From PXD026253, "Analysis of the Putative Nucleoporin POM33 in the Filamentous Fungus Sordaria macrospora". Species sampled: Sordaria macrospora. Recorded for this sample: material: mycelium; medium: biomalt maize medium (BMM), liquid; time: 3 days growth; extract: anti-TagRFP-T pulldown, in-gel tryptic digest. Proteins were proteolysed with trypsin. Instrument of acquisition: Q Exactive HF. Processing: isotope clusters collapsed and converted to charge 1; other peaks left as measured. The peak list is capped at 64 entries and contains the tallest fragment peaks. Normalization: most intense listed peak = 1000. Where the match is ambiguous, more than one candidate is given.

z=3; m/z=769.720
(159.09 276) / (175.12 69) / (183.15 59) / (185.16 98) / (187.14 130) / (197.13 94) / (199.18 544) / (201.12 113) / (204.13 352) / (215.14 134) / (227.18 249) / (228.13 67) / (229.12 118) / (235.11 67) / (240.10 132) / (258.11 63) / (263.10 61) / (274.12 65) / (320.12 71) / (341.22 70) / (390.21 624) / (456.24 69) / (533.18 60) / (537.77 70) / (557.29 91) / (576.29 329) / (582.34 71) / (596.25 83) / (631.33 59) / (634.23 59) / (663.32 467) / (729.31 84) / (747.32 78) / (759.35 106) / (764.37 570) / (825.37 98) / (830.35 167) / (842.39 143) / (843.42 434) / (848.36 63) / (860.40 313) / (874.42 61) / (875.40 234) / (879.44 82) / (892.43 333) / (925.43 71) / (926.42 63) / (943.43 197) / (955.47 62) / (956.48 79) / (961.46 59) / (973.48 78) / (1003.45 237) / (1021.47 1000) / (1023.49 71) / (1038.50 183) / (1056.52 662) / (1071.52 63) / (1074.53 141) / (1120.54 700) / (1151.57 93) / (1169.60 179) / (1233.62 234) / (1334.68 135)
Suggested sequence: LINDTSDTLTLVEQTSWWGK
Confidence: high, 99%
Other possibilities: none in contention
Mods: none | Backbone bonds with an ion: 15 of 19 | Protein's organism: Sordaria macrospora | Order not shown by the fragments: D4-T5, S6-D7, G19-K20
Marked peaks: 204.13 is y2 | 390.21 is y3 | 576.29 is y4 | 663.32 is y5 | 764.37 is y6 | 892.43 is y7 | 1021.47 is y8 | 1120.54 is y9 | 1233.62 is y10 | 1334.68 is y11 | 227.18 is b2 | 341.22 is b3 | 557.29 is b5 | 759.35 is b7 | 860.40 is b8 | 973.48 is b9 | 1074.53 is b10 | 874.42 is y7-H2O | 875.40 is y7-NH3 | 1003.45 is y8-H2O | 842.39 is b8-H2O | 955.47 is b9-H2O | 1056.52 is b10-H2O | 1169.60 is b11-H2O | 199.18 is a2 | 187.14 is internal TL-CO | 197.13 is internal TL-H2O | 201.12 is internal VE-CO | 215.14 is internal TL | 228.13 is internal IN | 229.12 is internal VE | 240.10 is internal EQ-H2O | 258.11 is internal EQ | 274.12 is internal SW | 159.09 is Imm-W